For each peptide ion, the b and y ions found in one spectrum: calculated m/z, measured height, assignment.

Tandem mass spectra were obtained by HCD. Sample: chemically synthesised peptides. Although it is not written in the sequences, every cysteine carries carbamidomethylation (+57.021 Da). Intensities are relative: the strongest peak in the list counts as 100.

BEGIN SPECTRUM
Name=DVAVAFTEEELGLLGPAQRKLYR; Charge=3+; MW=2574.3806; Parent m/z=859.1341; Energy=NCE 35
| Mass | abundance | Ion |
| :-: | :-: | :-: |
| 175.12 | 13 | y1 |
| 215.10 | 73 | b2 |
| 286.14 | 100 | b3 |
| 338.18 | 2 | y2 |
| 385.21 | 21 | b4 |
| 432.26 | 1 | y6^2 |
| 451.27 | 2 | y3 |
| 456.25 | 7 | b5 |
| 516.31 | 2 | y8^2 |
| 544.82 | 6 | y9^2 |
| 579.36 | 2 | y4 |
| 601.36 | 3 | y10^2 |
| 603.31 | 1 | b6 |
| 657.90 | 3 | y11^2 |
| 686.41 | 10 | y12^2 |
| 735.46 | 1 | y5 |
| 742.96 | 11 | y13^2 |
| 807.48 | 8 | y14^2 |
| 872.00 | 12 | y15^2 |
| 936.52 | 12 | y16^2 |
| 987.04 | 27 | y17^2 |
| 1031.61 | 1 | y8 |
| 1060.58 | 32 | y18^2 |
| 1096.10 | 53 | y19^2 |
| 1145.63 | 10 | y20^2 |
| 1181.15 | 9 | y21^2 |
| 1201.72 | 1 | y10 |
END SPECTRUM

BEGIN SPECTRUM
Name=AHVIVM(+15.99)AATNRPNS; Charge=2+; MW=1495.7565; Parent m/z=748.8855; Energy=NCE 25
| Mass | abundance | Ion |
| :-: | :-: | :-: |
| 209.10 | 81 | b2 |
| 308.17 | 100 | b3 |
| 317.15 | 16 | y3 |
| 421.26 | 41 | b4 |
| 473.25 | 7 | y4 |
| 520.32 | 30 | b5 |
| 587.29 | 11 | y5 |
| 590.82 | 6 | b11^2 |
| 667.36 | 14 | b6 |
| 688.34 | 17 | y6 |
| 696.36 | 7 | b13^2 |
| 713.37 | 11 | y13^2 |
| 738.40 | 14 | b7 |
| 759.37 | 21 | y7 |
| 809.43 | 11 | b8 |
| 830.41 | 17 | y8 |
| 910.48 | 5 | b9 |
| 977.45 | 34 | y9 |
| 1024.52 | 4 | b10 |
| 1076.52 | 42 | y10 |
| 1180.63 | 9 | b11 |
| 1189.60 | 45 | y11 |
| 1288.67 | 30 | y12 |
END SPECTRUM

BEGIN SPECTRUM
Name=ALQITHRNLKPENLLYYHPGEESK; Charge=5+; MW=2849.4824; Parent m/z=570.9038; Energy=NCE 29
| Mass | abundance | Ion |
| :-: | :-: | :-: |
| 147.11 | 15 | y1 |
| 185.13 | 32 | b2 |
| 234.14 | 43 | y2 |
| 312.18 | 1 | b8^3 |
| 313.19 | 11 | b3 |
| 323.66 | 49 | y6^2 |
| 363.19 | 5 | y3 |
| 392.19 | 12 | y7^2 |
| 410.74 | 1 | b7^2 |
| 467.76 | 1 | b8^2 |
| 467.94 | 1 | b12^3 |
| 473.72 | 4 | y8^2 |
| 492.23 | 3 | y4 |
| 524.31 | 2 | b9^2 |
| 543.65 | 1 | b14^3 |
| 549.25 | 17 | y5 |
| 555.25 | 12 | y9^2 |
| 559.27 | 15 | y14^3 |
| 588.35 | 3 | b10^2 |
| 611.79 | 12 | y10^2 |
| 646.30 | 100 | y6 |
| 701.40 | 3 | b12^2 |
| 725.35 | 4 | y12^2 |
| 758.42 | 4 | b13^2 |
| 775.40 | 2 | y19^3 |
| 783.36 | 12 | y7 |
| 789.88 | 2 | y13^2 |
| 809.08 | 7 | y20^3 |
| 814.97 | 4 | b14^2 |
| 838.40 | 15 | y14^2 |
| 846.77 | 3 | y21^3 |
| 871.51 | 3 | b15^2 |
| 934.52 | 6 | b8 |
| 946.43 | 8 | y8 |
| 953.04 | 3 | b16^2 |
| 1034.57 | 3 | b17^2 |
| 1109.49 | 8 | y9 |
END SPECTRUM

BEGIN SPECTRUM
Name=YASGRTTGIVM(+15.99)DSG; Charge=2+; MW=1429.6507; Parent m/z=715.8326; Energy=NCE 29
| Mass | abundance | Ion |
| :-: | :-: | :-: |
| 163.07 | 13 | y2 |
| 235.11 | 32 | b2 |
| 278.10 | 14 | y3 |
| 322.14 | 4 | b3 |
| 379.16 | 1 | b4 |
| 397.69 | 1 | b8^2 |
| 425.13 | 50 | y4 |
| 454.24 | 10 | b9^2 |
| 503.77 | 12 | b10^2 |
| 524.20 | 27 | y5 |
| 535.26 | 8 | b5 |
| 555.27 | 1 | y11^2 |
| 577.29 | 10 | b11^2 |
| 598.78 | 3 | y12^2 |
| 634.30 | 1 | y13^2 |
| 634.80 | 14 | b12^2 |
| 636.31 | 7 | b6 |
| 678.32 | 7 | b13^2 |
| 694.31 | 2 | y7 |
| 737.36 | 15 | b7 |
| 794.38 | 15 | b8 |
| 907.46 | 100 | b9 |
| 1006.53 | 100 | b10 |
| 1052.50 | 1 | y10 |
| 1109.53 | 5 | y11 |
| 1153.57 | 23 | b11 |
| 1196.56 | 20 | y12 |
| 1267.59 | 3 | y13 |
| 1268.59 | 6 | b12 |
END SPECTRUM

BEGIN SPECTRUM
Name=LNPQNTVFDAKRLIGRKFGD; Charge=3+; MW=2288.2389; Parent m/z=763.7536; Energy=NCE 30
| Mass | abundance | Ion |
| :-: | :-: | :-: |
| 134.04 | 5 | y1 |
| 228.13 | 38 | b2 |
| 466.23 | 2 | y4 |
| 630.88 | 29 | y11^2 |
| 679.35 | 4 | y6 |
| 761.93 | 21 | y13^2 |
| 811.46 | 20 | y14^2 |
| 861.99 | 31 | y15^2 |
| 905.52 | 2 | y8 |
| 919.01 | 69 | y16^2 |
| 983.04 | 20 | y17^2 |
| 1031.56 | 100 | y18^2 |
| 1088.58 | 3 | y19^2 |
| 1260.75 | 3 | y11 |
END SPECTRUM

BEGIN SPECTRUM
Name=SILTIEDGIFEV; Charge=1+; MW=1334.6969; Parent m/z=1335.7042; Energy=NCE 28
| Mass | abundance | Ion |
| :-: | :-: | :-: |
| 415.26 | 75 | b4 |
| 528.34 | 36 | b5 |
| 657.38 | 54 | b6 |
| 829.43 | 100 | b8 |
| 942.51 | 36 | b9 |
END SPECTRUM

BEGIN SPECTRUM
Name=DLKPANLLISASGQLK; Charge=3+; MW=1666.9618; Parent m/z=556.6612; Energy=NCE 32
| Mass | abundance | Ion |
| :-: | :-: | :-: |
| 147.11 | 3 | y1 |
| 229.12 | 3 | b2 |
| 260.20 | 7 | y2 |
| 266.66 | 1 | y5^2 |
| 302.18 | 1 | y6^2 |
| 320.18 | 4 | b6^2 |
| 345.69 | 1 | y7^2 |
| 357.21 | 2 | b3 |
| 376.72 | 12 | b7^2 |
| 388.26 | 2 | y3 |
| 402.23 | 2 | y8^2 |
| 433.26 | 5 | b8^2 |
| 445.28 | 14 | y4 |
| 489.80 | 1 | b9^2 |
| 532.31 | 32 | y5 |
| 533.32 | 7 | b10^2 |
| 603.35 | 30 | y6 |
| 639.35 | 47 | b6 |
| 656.39 | 1 | y13^2 |
| 690.38 | 100 | y7 |
| 720.43 | 1 | y14^2 |
| 752.43 | 63 | b7 |
| 803.46 | 58 | y8 |
| 865.51 | 25 | b8 |
| 916.55 | 5 | y9 |
| 978.60 | 1 | b9 |
| 1065.63 | 1 | b10 |
END SPECTRUM

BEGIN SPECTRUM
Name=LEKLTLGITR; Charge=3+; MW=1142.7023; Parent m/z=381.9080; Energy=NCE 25
| Mass | abundance | Ion |
| :-: | :-: | :-: |
| 175.12 | 9 | y1 |
| 276.17 | 30 | y2 |
| 280.18 | 7 | y5^2 |
| 371.23 | 9 | b3 |
| 389.25 | 13 | y3 |
| 446.27 | 100 | y4 |
| 451.30 | 21 | y8^2 |
| 515.82 | 24 | y9^2 |
| 559.36 | 21 | y5 |
| 585.36 | 21 | b5 |
| 660.40 | 14 | y6 |
| 773.49 | 13 | y7 |
END SPECTRUM

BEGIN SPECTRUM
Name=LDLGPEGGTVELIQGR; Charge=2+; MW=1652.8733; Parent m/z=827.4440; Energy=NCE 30
| Mass | abundance | Ion |
| :-: | :-: | :-: |
| 175.12 | 3 | y1 |
| 229.12 | 18 | b2 |
| 232.14 | 23 | y2 |
| 342.20 | 6 | b3 |
| 360.20 | 39 | y3 |
| 399.22 | 10 | b4 |
| 473.28 | 21 | y4 |
| 496.28 | 1 | b5 |
| 579.81 | 1 | y11^2 |
| 586.37 | 16 | y5 |
| 625.32 | 7 | b6 |
| 628.34 | 100 | y12^2 |
| 656.85 | 57 | y13^2 |
| 682.34 | 3 | b7 |
| 713.39 | 32 | y14^2 |
| 715.41 | 22 | y6 |
| 739.36 | 2 | b8 |
| 770.90 | 2 | y15^2 |
| 814.48 | 13 | y7 |
| 840.41 | 3 | b9 |
| 915.53 | 10 | y8 |
| 939.48 | 1 | b10 |
| 972.55 | 17 | y9 |
| 1029.57 | 34 | y10 |
| 1068.52 | 2 | b11 |
| 1158.61 | 7 | y11 |
| 1181.60 | 2 | b12 |
| 1255.66 | 22 | y12 |
| 1294.69 | 2 | b13 |
| 1312.69 | 15 | y13 |
| 1422.75 | 1 | b14 |
| 1425.77 | 1 | y14 |
| 1540.80 | 1 | y15 |
END SPECTRUM

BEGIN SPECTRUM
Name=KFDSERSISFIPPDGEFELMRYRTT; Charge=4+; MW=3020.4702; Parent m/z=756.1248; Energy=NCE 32
| Mass | abundance | Ion |
| :-: | :-: | :-: |
| 120.07 | 2 | y1 |
| 276.17 | 2 | b2 |
| 377.21 | 1 | y3 |
| 391.20 | 3 | b3 |
| 425.71 | 1 | b7^2 |
| 470.76 | 3 | y7^2 |
| 482.25 | 3 | b8^2 |
| 525.76 | 10 | b9^2 |
| 538.92 | 10 | y13^3 |
| 540.28 | 3 | y4 |
| 571.28 | 90 | y14^3 |
| 599.30 | 30 | b10^2 |
| 608.81 | 5 | y9^2 |
| 655.84 | 21 | b11^2 |
| 673.33 | 1 | y10^2 |
| 701.84 | 35 | y11^2 |
| 704.37 | 3 | b12^2 |
| 759.36 | 15 | y12^2 |
| 807.88 | 48 | y13^2 |
| 810.41 | 2 | b14^2 |
| 856.41 | 100 | y14^2 |
| 877.77 | 5 | y22^3 |
| 912.95 | 4 | y15^2 |
| 916.11 | 14 | y23^3 |
| 963.49 | 2 | b8 |
| 965.13 | 17 | y24^3 |
| 1030.00 | 2 | y17^2 |
| 1050.52 | 2 | b9 |
| 1197.59 | 9 | b10 |
| 1310.67 | 6 | b11 |
END SPECTRUM

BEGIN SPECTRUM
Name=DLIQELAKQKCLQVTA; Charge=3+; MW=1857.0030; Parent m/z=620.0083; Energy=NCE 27
| Mass | abundance | Ion |
| :-: | :-: | :-: |
| 191.10 | 100 | y2 |
| 229.12 | 59 | b2 |
| 290.17 | 8 | y3 |
| 342.20 | 24 | b3 |
| 418.23 | 2 | y4 |
| 470.26 | 8 | b4 |
| 538.30 | 6 | y9^2 |
| 573.82 | 2 | y10^2 |
| 599.30 | 19 | b5 |
| 630.36 | 4 | y11^2 |
| 664.36 | 9 | b11^2 |
| 694.88 | 7 | y12^2 |
| 712.39 | 14 | b6 |
| 720.90 | 18 | b12^2 |
| 758.91 | 26 | y13^2 |
| 783.42 | 13 | b7 |
| 784.93 | 37 | b13^2 |
| 815.45 | 33 | y14^2 |
| 819.44 | 1 | y7 |
| 834.46 | 37 | b14^2 |
| 884.98 | 5 | b15^2 |
| 911.52 | 2 | b8 |
| 1039.58 | 5 | b9 |
| 1327.70 | 2 | b11 |
END SPECTRUM

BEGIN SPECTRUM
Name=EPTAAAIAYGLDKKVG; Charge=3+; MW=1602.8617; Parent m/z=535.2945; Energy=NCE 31
| Mass | abundance | Ion |
| :-: | :-: | :-: |
| 175.11 | 13 | y2 |
| 216.15 | 1 | y4^2 |
| 227.10 | 2 | b2 |
| 303.20 | 10 | y3 |
| 330.21 | 2 | y6^2 |
| 358.72 | 7 | y7^2 |
| 399.19 | 1 | b4 |
| 431.30 | 16 | y4 |
| 440.25 | 25 | y8^2 |
| 475.77 | 44 | y9^2 |
| 532.31 | 39 | y10^2 |
| 541.26 | 4 | b6 |
| 546.32 | 10 | y5 |
| 567.83 | 76 | y11^2 |
| 603.35 | 100 | y12^2 |
| 638.87 | 38 | y13^2 |
| 654.35 | 1 | b7 |
| 659.41 | 5 | y6 |
| 689.39 | 34 | y14^2 |
| 716.43 | 29 | y7 |
| 879.49 | 26 | y8 |
| 950.53 | 27 | y9 |
| 1063.61 | 4 | y10 |
| 1134.65 | 2 | y11 |
| 1205.69 | 1 | y12 |
END SPECTRUM

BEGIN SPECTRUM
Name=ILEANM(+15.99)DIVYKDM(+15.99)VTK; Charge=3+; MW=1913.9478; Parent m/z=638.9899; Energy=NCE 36
| Mass | abundance | Ion |
| :-: | :-: | :-: |
| 147.11 | 47 | y1 |
| 227.18 | 83 | b2 |
| 248.16 | 73 | y2 |
| 347.23 | 16 | y3 |
| 356.22 | 9 | b3 |
| 494.26 | 30 | y4 |
| 556.80 | 6 | y9^2 |
| 609.29 | 55 | y5 |
| 614.32 | 5 | y10^2 |
| 687.84 | 17 | y11^2 |
| 737.39 | 42 | y6 |
| 780.38 | 25 | y13^2 |
| 844.90 | 18 | y14^2 |
| 900.45 | 100 | y7 |
| 901.44 | 47 | y15^2 |
| 999.52 | 93 | y8 |
| 1112.60 | 22 | y9 |
| 1227.63 | 24 | y10 |
END SPECTRUM